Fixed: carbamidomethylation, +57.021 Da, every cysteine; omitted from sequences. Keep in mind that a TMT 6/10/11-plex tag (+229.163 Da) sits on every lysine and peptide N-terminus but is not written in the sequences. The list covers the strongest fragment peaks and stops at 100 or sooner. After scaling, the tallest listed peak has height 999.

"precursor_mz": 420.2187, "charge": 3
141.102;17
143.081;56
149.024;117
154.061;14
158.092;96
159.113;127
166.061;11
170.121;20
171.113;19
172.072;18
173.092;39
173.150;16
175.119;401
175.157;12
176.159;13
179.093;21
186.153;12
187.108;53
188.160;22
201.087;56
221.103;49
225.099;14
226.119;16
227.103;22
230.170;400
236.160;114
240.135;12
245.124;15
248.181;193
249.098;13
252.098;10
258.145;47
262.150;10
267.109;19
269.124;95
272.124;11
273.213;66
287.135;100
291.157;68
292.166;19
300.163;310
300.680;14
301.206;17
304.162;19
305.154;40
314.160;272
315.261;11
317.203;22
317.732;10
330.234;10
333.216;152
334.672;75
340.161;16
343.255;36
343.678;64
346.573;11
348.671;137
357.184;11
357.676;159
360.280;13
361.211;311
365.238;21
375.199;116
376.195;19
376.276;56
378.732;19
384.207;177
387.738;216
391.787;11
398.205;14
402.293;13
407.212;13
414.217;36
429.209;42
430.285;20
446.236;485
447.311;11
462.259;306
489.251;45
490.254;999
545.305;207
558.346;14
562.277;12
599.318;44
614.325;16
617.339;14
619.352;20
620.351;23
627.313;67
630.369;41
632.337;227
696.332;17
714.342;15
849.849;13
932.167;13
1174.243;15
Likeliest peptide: MEHSVAAER
Chance of being right: 0.99
Next best: nothing close
PTMs: only the fixed ones; Molecular formula: C49[13C]4H88N15[15N]O17S; Mass error: +0.3 ppm; Backbone bonds with an ion: 8 of 8; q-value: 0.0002; Organism: Homo sapiens; Neutral mass: 1257.634 Da; Residues the ladder does not order: none
Ion assignments: 143.081 -> internal-AA; 158.092 -> y1-NH3; 159.113 -> internal-SV-CO; 171.113 -> internal-VA; 173.092 -> internal-AE-CO; 175.119 -> y1; 187.108 -> internal-SV; 201.087 -> internal-AE; 225.099 -> internal-HS; 230.170 -> whole tag; 240.135 -> internal-SVA-H2O; 249.098 -> internal-EH-H2O; 258.145 -> internal-SVA; 267.109 -> internal-EH; 272.124 -> internal-AAE; 287.135 -> y2-NH3; 304.162 -> y2; 305.154 -> b3-H2O²⁺; 314.160 -> b3²⁺; 333.216 -> a1; 348.671 -> b4-H2O²⁺; 357.676 -> b4²⁺; 361.211 -> b1; 375.199 -> y3; 376.195 -> y7-H2O²⁺; 398.205 -> b5-H2O²⁺; 407.212 -> b5²⁺; 414.217 -> prec-H2O³⁺; 429.209 -> y4-NH3; 446.236 -> y4; 462.259 -> a2; 490.254 -> b2; 545.305 -> y5; 599.318 -> a3; 614.325 -> y6-H2O; 627.313 -> b3; 632.337 -> y6; 696.332 -> b4-H2O; 714.342 -> b4

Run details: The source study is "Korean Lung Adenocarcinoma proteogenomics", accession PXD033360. Organism(s): Homo sapiens. The sample: material: lung tissue; clinical group: never-smoker lung adenocarcinoma without EGFR or ALK alteration; extract: tryptic peptides, high-pH reversed-phase fraction, global proteome; fraction: 19. The protease used was trypsin. MS/MS on Q Exactive, fragmentation by HCD.